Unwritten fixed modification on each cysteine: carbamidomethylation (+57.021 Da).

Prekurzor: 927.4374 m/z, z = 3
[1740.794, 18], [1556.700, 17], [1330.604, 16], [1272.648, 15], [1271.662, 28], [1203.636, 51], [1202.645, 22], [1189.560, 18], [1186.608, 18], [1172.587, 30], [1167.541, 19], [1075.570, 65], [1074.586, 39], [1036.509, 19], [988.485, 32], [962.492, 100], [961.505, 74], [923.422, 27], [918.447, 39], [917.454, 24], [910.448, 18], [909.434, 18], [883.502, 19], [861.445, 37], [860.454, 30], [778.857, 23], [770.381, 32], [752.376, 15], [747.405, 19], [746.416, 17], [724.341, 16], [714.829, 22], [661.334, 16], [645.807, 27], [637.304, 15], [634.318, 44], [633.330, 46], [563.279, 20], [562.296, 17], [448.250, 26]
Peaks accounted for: 923.42 y7, 778.86 y12 2+, 1167.54 y9, 1036.51 y8, 1740.79 y14, 1556.70 y12, 1330.60 y10, 661.33 y5
Hits:
1. (+42.01)-ASQKPQPNFPSPEYMIFDHEFTK [35%]

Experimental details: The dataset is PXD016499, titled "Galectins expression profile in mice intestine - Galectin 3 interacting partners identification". Source organism: Mus musculus. Sample conditions: strain: C57BL/6; material: jejunum enterocytes. The peptides result from digestion with trypsin. Fragmentation mode: HCD.